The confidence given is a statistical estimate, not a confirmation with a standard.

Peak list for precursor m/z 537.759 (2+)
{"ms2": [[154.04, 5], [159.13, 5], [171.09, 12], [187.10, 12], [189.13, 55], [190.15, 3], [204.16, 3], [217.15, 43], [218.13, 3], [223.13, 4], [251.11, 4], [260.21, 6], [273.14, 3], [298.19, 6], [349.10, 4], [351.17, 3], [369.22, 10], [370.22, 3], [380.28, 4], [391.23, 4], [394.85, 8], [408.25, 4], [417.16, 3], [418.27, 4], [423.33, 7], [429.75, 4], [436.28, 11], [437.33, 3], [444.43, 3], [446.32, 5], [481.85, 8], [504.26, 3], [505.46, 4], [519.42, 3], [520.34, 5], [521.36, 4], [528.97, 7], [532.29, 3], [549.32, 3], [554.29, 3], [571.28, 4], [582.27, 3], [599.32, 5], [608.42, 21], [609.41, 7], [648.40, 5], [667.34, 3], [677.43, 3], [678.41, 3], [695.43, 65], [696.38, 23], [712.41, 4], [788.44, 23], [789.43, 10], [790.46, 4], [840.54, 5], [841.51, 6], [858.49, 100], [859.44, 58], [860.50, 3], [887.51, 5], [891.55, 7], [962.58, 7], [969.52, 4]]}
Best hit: SEYSANYLK
Estimated probability: 0.99
PTMs: none
Chemical formula: C48H71N11O17
Monoisotopic mass: 1073.5029 Da
Explained intensity: 62%
Bond coverage: 5 of 8
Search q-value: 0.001
Stretches of unproven order: S1-E2, A5-N6, L8-K9
Fragment ions: 858.49 (y7), 695.43 (y6), 859.44 (y7 iso1), 189.13 (a2), 217.15 (b2), 696.38 (y6 iso1), 608.42 (y5), 423.33 (y3), 609.41 (y5 iso1), 260.21 (y2), 841.51 (y7-NH3), 840.54 (y7-H2O), 380.28 (b3), 429.75 (y7 2+), 969.52 (y8-H2O), 677.43 (y6-H2O)

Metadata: The peptides come from proteins digested with trypsin. Measured on Orbitrap Fusion Lumos (HCD). Fragment masses are of low resolution, good to about 0.5 m/z.